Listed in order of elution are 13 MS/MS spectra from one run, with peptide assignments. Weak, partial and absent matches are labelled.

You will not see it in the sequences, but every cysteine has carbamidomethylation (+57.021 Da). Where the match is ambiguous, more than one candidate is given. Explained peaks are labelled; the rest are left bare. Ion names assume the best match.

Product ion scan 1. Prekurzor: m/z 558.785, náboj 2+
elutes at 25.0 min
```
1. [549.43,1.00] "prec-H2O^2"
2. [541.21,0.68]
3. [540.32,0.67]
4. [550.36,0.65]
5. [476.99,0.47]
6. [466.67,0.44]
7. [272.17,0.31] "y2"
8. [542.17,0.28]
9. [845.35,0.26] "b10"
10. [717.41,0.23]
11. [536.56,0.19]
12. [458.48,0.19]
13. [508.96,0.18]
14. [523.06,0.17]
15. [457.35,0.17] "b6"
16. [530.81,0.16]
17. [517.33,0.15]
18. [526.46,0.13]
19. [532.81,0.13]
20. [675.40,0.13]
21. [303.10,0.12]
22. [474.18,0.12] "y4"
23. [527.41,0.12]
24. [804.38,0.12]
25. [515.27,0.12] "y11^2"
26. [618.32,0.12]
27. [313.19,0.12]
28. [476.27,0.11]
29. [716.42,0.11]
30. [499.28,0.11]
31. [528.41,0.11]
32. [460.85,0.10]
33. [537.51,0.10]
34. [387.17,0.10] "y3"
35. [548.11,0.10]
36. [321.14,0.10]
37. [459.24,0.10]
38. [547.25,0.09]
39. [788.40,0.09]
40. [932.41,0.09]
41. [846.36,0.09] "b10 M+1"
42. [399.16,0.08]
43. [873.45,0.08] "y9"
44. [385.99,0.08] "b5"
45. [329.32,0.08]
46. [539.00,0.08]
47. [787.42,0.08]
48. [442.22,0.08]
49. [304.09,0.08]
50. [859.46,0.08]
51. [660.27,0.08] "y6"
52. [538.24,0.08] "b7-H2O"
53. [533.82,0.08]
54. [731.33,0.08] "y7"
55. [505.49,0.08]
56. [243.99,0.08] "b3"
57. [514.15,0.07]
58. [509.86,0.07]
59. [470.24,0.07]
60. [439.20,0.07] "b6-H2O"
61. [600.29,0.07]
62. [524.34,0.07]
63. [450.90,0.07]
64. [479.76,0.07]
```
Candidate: SGVAAAVSSDPR
ID confidence: confident
Theoretical neutral mass: 1115.5571 Da
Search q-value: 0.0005

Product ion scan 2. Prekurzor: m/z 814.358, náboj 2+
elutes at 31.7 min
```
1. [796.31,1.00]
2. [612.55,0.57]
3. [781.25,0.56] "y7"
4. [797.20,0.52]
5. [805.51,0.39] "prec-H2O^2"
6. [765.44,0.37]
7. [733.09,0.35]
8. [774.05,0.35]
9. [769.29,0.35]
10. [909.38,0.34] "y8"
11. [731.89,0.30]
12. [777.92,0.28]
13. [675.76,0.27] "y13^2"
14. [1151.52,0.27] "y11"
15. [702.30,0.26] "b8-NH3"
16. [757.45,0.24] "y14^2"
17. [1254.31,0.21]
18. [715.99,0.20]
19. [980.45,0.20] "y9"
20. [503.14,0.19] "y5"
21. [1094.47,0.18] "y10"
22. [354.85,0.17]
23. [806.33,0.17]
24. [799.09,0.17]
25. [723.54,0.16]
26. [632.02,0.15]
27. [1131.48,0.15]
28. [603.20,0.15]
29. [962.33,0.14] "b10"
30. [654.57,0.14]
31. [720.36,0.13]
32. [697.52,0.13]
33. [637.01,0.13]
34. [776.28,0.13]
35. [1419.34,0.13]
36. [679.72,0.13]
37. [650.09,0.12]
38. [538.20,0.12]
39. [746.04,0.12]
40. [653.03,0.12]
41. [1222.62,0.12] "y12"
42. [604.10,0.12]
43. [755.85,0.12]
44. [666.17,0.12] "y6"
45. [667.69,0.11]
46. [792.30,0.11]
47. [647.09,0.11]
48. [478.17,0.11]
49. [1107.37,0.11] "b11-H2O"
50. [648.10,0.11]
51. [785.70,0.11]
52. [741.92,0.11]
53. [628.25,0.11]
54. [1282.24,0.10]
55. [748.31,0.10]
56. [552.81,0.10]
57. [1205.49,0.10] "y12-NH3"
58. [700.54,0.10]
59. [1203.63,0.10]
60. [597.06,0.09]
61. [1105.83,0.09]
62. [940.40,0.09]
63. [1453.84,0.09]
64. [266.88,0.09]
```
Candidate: GGYQAGNAQDYEAGAR
ID confidence: confident
Theoretical neutral mass: 1626.7023 Da
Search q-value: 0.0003

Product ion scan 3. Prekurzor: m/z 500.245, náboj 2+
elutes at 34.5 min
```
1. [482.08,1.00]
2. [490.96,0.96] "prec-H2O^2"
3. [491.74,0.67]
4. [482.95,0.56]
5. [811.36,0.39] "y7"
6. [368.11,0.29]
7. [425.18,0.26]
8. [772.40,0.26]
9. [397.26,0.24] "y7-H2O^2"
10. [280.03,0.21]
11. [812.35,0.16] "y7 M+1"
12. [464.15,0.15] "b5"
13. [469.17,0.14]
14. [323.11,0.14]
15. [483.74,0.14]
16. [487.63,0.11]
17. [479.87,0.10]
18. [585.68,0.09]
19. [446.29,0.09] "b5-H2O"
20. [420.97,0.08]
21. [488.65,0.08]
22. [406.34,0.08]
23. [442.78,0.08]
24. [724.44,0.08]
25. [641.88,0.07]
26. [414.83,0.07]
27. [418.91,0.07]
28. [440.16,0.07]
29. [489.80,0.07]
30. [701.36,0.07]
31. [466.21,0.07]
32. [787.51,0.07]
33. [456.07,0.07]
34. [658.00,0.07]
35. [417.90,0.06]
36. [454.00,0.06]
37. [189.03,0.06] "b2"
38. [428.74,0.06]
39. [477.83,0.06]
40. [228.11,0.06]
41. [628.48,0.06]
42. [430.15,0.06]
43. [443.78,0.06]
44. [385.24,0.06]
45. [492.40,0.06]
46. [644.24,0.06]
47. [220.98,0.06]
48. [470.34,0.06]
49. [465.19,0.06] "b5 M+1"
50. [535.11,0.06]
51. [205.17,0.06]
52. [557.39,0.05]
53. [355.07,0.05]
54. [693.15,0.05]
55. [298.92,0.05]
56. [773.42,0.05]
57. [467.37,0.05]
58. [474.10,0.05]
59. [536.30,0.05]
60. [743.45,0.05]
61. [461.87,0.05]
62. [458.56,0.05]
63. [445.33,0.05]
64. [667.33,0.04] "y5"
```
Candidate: TSSGMFLEK
ID confidence: probable
Theoretical neutral mass: 998.4743 Da
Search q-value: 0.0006

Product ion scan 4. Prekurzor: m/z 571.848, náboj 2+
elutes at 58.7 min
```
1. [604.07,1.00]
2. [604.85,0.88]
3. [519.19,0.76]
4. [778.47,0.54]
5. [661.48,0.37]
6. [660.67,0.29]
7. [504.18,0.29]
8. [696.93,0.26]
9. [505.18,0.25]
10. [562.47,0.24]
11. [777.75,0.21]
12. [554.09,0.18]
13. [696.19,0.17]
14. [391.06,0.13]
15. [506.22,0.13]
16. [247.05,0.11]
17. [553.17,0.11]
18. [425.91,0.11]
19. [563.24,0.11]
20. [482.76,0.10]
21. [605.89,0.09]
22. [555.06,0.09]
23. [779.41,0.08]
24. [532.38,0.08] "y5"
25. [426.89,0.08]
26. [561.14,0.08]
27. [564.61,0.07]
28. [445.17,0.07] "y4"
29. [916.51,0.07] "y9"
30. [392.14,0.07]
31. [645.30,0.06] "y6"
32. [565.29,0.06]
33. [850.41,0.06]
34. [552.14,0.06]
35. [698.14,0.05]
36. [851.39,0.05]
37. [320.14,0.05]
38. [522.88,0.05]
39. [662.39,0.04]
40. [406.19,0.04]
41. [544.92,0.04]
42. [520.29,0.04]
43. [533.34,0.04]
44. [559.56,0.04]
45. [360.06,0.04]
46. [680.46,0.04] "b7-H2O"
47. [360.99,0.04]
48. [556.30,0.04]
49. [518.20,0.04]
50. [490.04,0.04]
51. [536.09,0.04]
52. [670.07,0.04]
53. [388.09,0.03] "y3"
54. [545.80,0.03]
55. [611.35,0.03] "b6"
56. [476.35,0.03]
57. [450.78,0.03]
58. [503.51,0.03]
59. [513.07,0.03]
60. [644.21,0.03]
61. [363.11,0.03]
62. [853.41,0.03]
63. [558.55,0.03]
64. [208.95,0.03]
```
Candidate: LLSALLSGVNR
ID confidence: probable
Theoretical neutral mass: 1141.6819 Da
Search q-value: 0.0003

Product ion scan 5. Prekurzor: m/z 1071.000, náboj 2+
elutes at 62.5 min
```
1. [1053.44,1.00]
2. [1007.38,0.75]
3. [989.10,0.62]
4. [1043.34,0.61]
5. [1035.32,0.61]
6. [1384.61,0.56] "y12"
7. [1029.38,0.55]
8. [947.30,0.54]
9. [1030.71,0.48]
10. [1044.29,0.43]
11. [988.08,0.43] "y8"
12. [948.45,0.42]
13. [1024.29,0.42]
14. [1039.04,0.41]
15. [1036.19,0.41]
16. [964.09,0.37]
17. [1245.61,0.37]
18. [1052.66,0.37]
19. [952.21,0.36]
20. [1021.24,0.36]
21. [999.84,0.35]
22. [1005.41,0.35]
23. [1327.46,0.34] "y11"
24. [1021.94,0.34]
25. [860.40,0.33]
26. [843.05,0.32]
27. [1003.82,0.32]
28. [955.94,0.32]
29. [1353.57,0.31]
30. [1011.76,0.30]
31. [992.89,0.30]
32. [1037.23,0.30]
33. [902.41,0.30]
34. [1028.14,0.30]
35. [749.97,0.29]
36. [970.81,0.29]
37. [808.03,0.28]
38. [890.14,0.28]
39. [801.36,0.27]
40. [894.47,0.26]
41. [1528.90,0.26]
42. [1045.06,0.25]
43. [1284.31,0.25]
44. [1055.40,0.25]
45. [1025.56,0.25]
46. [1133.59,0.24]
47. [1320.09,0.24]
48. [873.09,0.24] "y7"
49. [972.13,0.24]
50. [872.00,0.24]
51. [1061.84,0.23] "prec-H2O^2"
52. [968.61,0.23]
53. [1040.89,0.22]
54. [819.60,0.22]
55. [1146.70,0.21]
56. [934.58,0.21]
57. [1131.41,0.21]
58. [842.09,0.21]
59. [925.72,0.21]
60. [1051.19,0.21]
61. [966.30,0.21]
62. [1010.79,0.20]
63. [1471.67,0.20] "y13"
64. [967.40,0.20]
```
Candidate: QILEEGSGPEIDDYYADVK
ID confidence: probable
Theoretical neutral mass: 2139.9848 Da
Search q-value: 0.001

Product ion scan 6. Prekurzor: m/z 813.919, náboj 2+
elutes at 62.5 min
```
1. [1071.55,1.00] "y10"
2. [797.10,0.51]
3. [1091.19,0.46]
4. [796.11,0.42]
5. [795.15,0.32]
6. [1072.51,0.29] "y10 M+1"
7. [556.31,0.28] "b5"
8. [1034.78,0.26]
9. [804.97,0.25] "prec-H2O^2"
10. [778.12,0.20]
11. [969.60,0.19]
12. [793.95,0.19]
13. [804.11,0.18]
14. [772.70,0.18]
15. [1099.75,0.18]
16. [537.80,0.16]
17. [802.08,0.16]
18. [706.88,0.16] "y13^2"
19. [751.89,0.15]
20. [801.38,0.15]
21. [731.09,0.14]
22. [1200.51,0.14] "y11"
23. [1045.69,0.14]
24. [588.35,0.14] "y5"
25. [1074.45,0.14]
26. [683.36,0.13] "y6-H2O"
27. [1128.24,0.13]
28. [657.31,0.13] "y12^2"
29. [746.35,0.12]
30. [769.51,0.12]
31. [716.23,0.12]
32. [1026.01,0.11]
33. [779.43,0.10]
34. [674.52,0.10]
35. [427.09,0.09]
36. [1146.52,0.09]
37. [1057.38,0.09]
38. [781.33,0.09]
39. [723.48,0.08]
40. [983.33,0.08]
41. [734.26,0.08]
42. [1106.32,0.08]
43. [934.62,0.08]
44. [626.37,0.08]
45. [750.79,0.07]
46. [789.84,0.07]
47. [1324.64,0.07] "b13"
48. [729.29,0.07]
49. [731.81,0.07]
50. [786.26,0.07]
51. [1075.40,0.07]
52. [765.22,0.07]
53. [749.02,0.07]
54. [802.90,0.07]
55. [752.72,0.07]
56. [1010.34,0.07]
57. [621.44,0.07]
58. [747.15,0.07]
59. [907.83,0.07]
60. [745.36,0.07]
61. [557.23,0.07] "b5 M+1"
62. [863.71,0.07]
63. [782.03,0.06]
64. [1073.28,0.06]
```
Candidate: DVVLEPDSALDAVQR
ID confidence: confident
Theoretical neutral mass: 1625.8261 Da
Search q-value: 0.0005

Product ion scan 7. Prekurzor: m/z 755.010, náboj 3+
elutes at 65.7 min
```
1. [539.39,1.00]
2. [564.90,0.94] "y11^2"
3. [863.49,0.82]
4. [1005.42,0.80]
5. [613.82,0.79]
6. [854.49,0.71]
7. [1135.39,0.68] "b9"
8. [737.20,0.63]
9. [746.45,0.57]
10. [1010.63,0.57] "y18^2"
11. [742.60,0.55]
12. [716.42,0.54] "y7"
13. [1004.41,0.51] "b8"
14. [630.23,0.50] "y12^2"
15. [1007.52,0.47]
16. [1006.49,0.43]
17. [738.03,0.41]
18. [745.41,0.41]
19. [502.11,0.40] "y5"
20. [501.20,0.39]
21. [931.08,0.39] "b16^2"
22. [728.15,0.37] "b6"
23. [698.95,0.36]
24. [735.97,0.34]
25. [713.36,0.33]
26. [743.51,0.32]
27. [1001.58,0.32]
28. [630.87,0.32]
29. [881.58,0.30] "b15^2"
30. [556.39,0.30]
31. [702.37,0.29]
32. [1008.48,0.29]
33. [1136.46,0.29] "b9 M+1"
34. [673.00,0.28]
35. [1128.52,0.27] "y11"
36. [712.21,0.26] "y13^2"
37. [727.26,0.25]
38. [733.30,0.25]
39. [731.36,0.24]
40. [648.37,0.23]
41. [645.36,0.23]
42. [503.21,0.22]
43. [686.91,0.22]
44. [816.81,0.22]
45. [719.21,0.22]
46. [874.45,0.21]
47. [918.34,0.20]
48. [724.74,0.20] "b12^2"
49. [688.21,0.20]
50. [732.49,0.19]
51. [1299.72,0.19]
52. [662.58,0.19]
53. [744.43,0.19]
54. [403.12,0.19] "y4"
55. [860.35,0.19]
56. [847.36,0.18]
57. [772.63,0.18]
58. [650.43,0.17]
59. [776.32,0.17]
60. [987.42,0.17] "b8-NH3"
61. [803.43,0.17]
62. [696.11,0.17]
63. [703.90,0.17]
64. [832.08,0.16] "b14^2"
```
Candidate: NEPEEELYMPDTVDVVGGNR
ID confidence: probable
Theoretical neutral mass: 2262.0110 Da
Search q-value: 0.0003

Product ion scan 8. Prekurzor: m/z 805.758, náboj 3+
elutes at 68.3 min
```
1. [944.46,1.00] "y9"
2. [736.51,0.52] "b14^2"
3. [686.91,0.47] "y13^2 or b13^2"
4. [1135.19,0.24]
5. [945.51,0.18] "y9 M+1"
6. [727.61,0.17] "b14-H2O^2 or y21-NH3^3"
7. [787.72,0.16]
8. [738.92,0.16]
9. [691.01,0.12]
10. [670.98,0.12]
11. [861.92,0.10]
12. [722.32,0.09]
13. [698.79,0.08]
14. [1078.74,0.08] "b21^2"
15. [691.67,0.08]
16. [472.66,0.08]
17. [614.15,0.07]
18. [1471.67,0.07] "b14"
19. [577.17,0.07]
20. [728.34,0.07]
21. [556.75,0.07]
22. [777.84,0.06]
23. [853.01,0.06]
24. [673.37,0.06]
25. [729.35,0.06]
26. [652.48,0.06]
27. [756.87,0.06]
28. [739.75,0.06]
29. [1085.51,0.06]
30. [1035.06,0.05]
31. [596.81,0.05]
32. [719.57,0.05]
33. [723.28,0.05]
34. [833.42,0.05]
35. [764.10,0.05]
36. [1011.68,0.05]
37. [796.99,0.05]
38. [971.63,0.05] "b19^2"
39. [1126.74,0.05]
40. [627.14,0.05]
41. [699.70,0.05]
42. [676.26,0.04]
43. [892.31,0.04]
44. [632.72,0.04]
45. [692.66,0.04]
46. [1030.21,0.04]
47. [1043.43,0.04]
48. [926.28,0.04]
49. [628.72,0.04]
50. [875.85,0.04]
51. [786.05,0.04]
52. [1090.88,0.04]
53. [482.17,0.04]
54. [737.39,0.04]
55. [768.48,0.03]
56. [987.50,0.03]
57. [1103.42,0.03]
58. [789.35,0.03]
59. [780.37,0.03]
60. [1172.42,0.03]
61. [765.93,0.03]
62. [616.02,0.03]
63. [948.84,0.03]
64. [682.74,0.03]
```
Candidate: FALSHSVLMGSLEVPSQSADVIK
ID confidence: probable
Theoretical neutral mass: 2414.2515 Da
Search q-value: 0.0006

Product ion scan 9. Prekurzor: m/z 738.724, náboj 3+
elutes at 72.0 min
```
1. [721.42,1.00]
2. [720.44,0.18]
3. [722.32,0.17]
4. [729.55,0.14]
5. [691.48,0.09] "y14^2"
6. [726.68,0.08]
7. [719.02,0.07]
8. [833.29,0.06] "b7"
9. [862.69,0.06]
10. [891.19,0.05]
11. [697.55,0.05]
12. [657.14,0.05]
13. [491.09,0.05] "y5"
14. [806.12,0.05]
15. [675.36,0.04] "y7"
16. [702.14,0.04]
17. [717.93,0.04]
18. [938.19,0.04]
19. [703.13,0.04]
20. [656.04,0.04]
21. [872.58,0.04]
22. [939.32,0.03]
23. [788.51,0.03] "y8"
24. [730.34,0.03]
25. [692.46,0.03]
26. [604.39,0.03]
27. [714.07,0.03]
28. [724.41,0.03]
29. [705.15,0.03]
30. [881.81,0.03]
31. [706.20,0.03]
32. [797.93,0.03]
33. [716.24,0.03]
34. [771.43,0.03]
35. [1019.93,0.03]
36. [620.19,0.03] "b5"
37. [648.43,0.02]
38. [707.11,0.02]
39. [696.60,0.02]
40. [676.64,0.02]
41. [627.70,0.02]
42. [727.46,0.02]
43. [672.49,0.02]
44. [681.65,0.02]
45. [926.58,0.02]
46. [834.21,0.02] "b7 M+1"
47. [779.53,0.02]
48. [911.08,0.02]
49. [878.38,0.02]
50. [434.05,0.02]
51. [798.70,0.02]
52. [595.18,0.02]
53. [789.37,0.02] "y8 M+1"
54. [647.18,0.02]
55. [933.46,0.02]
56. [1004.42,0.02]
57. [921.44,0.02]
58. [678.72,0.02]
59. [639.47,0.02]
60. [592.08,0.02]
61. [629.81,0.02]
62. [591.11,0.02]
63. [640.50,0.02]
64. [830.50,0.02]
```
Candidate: QFCAIVNPPQSAILAIGSAEK
ID confidence: probable
Theoretical neutral mass: 2213.1514 Da
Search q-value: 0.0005

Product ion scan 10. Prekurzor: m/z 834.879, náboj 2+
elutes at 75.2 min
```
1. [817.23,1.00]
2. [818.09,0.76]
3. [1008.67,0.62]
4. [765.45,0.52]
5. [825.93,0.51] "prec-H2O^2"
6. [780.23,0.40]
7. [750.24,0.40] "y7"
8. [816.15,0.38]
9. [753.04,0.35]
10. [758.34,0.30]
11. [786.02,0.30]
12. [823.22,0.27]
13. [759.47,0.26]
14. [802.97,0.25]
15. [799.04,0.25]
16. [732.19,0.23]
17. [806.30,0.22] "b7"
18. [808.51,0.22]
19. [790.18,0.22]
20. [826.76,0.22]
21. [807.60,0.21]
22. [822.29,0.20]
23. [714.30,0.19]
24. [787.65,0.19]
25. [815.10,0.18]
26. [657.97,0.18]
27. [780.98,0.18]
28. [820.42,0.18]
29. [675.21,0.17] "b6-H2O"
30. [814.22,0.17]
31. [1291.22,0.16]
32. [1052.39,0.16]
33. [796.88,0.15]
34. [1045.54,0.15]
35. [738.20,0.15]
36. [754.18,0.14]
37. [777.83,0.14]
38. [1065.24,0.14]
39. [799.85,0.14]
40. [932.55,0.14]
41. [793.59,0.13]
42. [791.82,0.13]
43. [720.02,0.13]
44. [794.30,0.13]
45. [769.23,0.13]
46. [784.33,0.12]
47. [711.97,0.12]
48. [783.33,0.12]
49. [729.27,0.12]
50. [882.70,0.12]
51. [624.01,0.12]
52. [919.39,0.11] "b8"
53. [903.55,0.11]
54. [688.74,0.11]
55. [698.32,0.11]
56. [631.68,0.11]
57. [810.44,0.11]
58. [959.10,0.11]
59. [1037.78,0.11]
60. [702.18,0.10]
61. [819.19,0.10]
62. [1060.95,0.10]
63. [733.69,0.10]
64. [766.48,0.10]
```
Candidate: SFEAEELLDAM[Oxidation]GANR
ID confidence: possible

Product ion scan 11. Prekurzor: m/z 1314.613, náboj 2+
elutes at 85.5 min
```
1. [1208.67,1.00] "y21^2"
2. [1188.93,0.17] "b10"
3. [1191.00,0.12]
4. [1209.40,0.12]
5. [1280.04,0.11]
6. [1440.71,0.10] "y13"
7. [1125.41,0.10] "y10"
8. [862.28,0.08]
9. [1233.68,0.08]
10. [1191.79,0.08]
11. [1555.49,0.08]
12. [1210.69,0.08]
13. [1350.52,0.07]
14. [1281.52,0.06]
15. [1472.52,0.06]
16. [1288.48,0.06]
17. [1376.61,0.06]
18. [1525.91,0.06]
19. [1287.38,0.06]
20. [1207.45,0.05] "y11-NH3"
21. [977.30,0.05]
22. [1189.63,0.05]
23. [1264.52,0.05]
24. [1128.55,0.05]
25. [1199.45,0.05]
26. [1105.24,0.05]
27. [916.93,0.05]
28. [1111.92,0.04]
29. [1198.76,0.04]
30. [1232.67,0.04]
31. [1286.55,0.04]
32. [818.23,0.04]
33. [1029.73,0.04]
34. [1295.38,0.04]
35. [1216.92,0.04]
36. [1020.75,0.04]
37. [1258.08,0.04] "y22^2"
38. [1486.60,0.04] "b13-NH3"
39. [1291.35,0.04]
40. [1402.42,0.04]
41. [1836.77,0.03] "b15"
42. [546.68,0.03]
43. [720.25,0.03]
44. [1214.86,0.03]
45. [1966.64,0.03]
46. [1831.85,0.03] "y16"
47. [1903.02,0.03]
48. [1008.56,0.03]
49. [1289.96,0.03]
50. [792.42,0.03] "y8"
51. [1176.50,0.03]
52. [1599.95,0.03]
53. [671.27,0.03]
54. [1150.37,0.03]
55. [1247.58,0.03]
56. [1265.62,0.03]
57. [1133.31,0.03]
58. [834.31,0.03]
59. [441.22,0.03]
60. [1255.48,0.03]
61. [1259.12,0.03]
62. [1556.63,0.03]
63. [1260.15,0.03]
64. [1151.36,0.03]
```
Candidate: LVPFNPEYLDESVM[Oxidation]WTESGDVGK
ID confidence: probable
Theoretical neutral mass: 2627.2101 Da
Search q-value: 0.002

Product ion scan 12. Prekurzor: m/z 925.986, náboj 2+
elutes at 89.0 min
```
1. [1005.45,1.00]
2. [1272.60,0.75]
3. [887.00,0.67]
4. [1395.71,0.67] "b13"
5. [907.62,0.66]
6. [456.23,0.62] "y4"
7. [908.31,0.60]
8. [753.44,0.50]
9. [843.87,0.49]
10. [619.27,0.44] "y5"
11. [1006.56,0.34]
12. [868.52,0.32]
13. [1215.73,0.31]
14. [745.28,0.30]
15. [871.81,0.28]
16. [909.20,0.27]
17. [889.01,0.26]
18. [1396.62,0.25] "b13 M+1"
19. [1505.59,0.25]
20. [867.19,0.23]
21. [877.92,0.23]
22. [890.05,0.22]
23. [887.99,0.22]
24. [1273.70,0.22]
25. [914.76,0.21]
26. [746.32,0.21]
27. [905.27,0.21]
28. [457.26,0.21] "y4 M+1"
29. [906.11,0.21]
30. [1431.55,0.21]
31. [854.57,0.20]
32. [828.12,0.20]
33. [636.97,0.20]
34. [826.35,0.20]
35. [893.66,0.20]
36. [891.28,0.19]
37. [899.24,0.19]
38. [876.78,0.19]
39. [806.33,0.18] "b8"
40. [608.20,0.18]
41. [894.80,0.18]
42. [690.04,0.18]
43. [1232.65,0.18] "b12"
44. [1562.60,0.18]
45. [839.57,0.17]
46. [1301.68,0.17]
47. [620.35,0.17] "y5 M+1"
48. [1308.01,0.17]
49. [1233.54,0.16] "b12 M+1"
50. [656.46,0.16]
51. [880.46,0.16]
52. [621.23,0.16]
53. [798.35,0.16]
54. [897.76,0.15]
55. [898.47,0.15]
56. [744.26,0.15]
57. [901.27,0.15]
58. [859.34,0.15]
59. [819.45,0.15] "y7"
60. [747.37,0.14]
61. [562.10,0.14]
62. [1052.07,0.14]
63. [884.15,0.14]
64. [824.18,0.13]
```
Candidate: [Gln->pyro-Glu]-QPVDVVQGIIEAYPSPR
ID confidence: probable
Theoretical neutral mass: 1849.9574 Da
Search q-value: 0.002

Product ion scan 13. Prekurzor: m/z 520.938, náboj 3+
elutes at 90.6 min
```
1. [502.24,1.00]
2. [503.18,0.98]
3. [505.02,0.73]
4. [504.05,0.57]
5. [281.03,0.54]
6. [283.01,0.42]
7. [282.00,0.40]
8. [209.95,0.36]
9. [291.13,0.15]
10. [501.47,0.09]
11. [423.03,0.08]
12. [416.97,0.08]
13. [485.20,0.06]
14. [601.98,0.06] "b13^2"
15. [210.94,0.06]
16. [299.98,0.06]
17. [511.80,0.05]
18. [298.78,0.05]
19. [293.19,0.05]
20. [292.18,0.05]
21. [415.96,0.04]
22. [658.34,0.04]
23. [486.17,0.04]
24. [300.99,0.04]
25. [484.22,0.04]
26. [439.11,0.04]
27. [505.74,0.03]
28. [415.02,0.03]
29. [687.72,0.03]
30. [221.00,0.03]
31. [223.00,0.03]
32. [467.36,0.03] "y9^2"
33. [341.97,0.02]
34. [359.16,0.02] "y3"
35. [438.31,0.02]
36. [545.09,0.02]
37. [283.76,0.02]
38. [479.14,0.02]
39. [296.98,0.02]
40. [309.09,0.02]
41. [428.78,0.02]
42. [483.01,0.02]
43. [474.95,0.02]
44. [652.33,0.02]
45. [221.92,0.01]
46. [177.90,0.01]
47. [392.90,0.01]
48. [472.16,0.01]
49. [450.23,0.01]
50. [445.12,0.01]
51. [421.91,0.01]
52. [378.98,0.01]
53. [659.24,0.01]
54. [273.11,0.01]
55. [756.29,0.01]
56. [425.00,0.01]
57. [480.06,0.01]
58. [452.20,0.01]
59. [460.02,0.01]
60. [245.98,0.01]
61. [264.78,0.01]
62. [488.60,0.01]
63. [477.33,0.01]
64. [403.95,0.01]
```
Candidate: DAAGEALGAFDALLAR
ID confidence: probable
Theoretical neutral mass: 1559.7944 Da
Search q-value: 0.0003

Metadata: The digest was prepared with trypsin. Frag. method: CID. The fragment scans are low resolution (about ±0.5 m/z).